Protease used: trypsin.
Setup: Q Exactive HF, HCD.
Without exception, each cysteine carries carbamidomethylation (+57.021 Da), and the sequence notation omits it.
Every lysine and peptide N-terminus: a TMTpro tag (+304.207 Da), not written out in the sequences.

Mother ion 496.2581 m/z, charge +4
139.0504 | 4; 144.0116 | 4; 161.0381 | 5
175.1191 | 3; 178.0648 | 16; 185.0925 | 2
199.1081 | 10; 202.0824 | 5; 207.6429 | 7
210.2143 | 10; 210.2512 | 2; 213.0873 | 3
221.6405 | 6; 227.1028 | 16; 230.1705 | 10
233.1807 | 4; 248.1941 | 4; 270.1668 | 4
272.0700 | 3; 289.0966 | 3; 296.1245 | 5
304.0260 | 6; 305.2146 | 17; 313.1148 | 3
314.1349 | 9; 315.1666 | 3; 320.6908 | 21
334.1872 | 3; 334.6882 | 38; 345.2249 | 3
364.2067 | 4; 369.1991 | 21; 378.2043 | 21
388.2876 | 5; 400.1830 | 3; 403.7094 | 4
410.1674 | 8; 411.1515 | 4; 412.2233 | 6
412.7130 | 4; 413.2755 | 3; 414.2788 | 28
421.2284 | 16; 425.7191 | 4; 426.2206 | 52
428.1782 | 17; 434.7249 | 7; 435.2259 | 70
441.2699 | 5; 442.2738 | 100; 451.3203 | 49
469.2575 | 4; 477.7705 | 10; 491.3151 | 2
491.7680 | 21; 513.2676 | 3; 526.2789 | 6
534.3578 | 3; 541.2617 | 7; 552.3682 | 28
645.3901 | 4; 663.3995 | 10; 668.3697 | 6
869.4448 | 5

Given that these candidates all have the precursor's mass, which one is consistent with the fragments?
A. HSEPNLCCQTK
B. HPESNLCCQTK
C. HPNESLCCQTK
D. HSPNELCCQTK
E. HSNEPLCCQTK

The peptide is HPESNLCCQTK (B). b and y ions that find a matching peak: 8 for A, 11 for B, 8 for C, 7 for D and 7 for E.

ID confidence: almost certain, 99%
Interpreted peaks: 199.11 int PE-CO, 202.08 int SN, 221.64 b1(2+), 227.10 int PE, 270.17 b2(2+), 289.10 int CQ, 296.12 int PES-H2O, 305.21 tag ion, 314.13 int PES, 315.17 int SNL, 334.69 b3(2+), 369.20 b4-H2O(2+), 378.20 b4(2+), 412.22 y4-NH3(2+), 414.28 a1, 426.22 b5-H2O(2+), 428.18 int PESN, 435.23 b5(2+), 442.27 b1, 451.32 y1, 491.77 b6(2+), 534.36 y2-H2O, 541.26 int PESNL, 552.37 y2, 663.40 y3-NH3, 668.37 b3, 869.44 b5